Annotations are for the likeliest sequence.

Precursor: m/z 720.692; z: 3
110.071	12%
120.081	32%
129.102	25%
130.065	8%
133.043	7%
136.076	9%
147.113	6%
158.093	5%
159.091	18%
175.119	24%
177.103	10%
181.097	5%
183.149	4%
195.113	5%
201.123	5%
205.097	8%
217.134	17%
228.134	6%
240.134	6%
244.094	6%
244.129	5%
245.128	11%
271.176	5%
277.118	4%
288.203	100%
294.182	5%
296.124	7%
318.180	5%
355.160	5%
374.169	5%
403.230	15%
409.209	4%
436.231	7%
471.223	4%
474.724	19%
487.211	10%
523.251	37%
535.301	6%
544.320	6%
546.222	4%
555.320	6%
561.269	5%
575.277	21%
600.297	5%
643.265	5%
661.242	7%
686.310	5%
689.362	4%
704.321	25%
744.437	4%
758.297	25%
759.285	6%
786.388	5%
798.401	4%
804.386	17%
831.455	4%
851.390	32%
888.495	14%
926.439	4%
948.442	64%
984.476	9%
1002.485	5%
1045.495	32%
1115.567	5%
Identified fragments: 120.081 [Imm-F], 158.093 [y1-NH3], 175.119 [y1], 177.103 [a2], 195.113 [int PP], 205.097 [b2], 217.134 [int PF-CO], 228.134 [int IN], 244.094 [int NE], 244.129 [int KD], 245.128 [int PF], 271.176 [y2-NH3], 277.118 [int FE], 288.203 [y2], 318.180 [b3], 374.169 [int PFE], 403.230 [y3], 471.223 [int PPFE], 474.724 [y8++], 487.211 [int NEKD], 523.251 [y9++], 546.222 [int PFEGD], 561.269 [b5], 575.277 [y5], 661.242 [int PFEGDD], 686.310 [y6-H2O], 689.362 [b6], 704.321 [y6], 804.386 [b7], 851.390 [y7], 948.442 [y8], 984.476 [b9-H2O], 1002.485 [b9], 1045.495 [y9], 1115.567 [b10]
Candidate sequences:
1. GFINEKDPTLPPFEGDDLR: 0.99
Mods: none; Molecular formula: C97H146N24O32; Bonds covered: 14 of 18; Order not shown by the fragments: G1-F2, N4-E5, P8-T9, G15-D16

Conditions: Sample details: run type: standard. Ions fragmented via HCD. Origin: chemical peptide synthesis.